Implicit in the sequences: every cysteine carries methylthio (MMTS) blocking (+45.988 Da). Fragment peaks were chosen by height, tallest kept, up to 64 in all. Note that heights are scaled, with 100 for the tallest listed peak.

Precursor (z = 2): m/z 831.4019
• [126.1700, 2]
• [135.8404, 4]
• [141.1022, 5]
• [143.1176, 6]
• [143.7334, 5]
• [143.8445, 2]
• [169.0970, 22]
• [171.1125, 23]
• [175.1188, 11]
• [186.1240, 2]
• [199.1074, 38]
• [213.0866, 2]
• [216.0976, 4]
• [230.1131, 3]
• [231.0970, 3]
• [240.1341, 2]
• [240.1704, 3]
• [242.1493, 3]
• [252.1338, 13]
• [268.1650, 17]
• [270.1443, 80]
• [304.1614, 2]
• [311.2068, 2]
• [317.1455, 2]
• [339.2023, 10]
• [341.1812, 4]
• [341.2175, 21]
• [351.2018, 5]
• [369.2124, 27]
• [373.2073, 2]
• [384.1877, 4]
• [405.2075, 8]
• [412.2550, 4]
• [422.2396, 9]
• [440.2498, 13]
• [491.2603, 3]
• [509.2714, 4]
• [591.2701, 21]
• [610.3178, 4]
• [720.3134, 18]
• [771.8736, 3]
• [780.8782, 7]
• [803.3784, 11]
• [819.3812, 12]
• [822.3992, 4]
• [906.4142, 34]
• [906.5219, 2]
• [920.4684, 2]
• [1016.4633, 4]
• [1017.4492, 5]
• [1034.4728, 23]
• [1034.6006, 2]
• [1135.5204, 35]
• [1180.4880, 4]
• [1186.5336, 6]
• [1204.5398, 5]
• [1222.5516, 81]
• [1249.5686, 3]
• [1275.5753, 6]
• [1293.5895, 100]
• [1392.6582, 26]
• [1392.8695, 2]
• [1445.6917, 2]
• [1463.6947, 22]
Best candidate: TPAVASTQSVEGETER - very high
PTMs: none
Error: -0.7 ppm
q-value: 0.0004
Specificity: one end was not made by the enzyme
Residues the ladder does not order: G12-E13
Labelled peaks:
• [126.1700, 2] unknown
• [135.8404, 4] unknown
• [141.1022, 5] int(PA-CO)
• [143.1176, 6] unknown
• [143.7334, 5] unknown
• [143.8445, 2] unknown
• [169.0970, 22] int(PA)
• [171.1125, 23] a2
• [175.1188, 11] y1
• [186.1240, 2] unknown
• [199.1074, 38] b2
• [213.0866, 2] int(ET-H2O)
• [216.0976, 4] int(QS)
• [230.1131, 3] int(TQ)
• [231.0970, 3] int(ET)
• [240.1341, 2] unknown
• [240.1704, 3] unknown
• [242.1493, 3] a3
• [252.1338, 13] b3-H2O
• [268.1650, 17] int(PAV)
• [270.1443, 80] b3
• [304.1614, 2] y2
• [311.2068, 2] unknown
• [317.1455, 2] int(STQ)
• [339.2023, 10] int(PAVA)
• [341.1812, 4] unknown
• [341.2175, 21] a4
• [351.2018, 5] b4-H2O
• [369.2124, 27] b4
• [373.2073, 2] unknown
• [384.1877, 4] unknown
• [405.2075, 8] y3
• [412.2550, 4] a5
• [422.2396, 9] b5-H2O
• [440.2498, 13] b5
• [491.2603, 3] unknown
• [509.2714, 4] b6-H2O
• [591.2701, 21] y5
• [610.3178, 4] b7-H2O
• [720.3134, 18] y6
• [771.8736, 3] y15-H2O 2+
• [780.8782, 7] y15 2+
• [803.3784, 11] unknown
• [819.3812, 12] y7
• [822.3992, 4] prec-H2O 2+
• [906.4142, 34] y8
• [906.5219, 2] unknown
• [920.4684, 2] unknown
• [1016.4633, 4] y9-H2O
• [1017.4492, 5] y9-NH3
• [1034.4728, 23] y9
• [1034.6006, 2] unknown
• [1135.5204, 35] y10
• [1180.4880, 4] unknown
• [1186.5336, 6] unknown
• [1204.5398, 5] y11-H2O
• [1222.5516, 81] y11
• [1249.5686, 3] unknown
• [1275.5753, 6] y12-H2O
• [1293.5895, 100] y12
• [1392.6582, 26] y13
• [1392.8695, 2] unknown
• [1445.6917, 2] y14-H2O
• [1463.6947, 22] y14

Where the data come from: The sample was prepared from Marchantia polymorpha. Proteins were proteolysed with trypsin. Recorded with HCD fragmentation (instrument: Orbitrap Exploris 480).